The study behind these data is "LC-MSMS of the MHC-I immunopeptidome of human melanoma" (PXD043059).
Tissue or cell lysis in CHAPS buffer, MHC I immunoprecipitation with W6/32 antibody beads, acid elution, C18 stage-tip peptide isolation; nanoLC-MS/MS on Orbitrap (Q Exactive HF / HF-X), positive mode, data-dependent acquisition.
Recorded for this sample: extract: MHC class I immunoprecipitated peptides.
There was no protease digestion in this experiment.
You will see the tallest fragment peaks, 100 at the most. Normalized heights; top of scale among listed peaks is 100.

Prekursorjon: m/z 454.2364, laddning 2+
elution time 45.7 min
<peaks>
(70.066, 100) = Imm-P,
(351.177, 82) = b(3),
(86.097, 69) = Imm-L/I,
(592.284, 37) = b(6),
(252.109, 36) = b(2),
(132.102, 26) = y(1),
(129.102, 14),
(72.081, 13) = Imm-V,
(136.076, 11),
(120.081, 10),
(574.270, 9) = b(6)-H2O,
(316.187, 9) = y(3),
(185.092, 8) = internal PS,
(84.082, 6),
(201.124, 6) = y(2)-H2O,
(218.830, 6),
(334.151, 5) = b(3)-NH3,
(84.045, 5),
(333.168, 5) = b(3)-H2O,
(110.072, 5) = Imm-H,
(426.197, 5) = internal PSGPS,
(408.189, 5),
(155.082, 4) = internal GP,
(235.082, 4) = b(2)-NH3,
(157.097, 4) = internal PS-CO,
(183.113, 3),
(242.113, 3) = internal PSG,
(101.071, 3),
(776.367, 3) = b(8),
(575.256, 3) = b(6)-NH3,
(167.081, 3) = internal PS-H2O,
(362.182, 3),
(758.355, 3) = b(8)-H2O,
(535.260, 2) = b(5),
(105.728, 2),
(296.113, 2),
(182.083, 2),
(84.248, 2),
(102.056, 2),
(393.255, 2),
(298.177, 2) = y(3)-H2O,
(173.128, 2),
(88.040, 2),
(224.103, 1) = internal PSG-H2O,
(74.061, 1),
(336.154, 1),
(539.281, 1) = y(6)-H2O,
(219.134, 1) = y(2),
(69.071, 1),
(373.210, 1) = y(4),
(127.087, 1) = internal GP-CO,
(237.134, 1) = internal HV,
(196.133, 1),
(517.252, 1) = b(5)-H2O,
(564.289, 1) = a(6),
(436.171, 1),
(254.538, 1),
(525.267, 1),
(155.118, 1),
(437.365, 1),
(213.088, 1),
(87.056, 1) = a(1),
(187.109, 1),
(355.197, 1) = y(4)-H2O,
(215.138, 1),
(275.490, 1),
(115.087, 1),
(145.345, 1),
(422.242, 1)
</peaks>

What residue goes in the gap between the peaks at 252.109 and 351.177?
Gap: 99.068 | Match: valine (V) | Residue mass: 99.068

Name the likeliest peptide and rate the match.
NHVPSGPSI - 99%

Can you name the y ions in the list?
y1, y2, y3 and y4.

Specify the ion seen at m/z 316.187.
Peak m/z 316.187 -> y(3): the last 3 residues (PSI), charge 1+.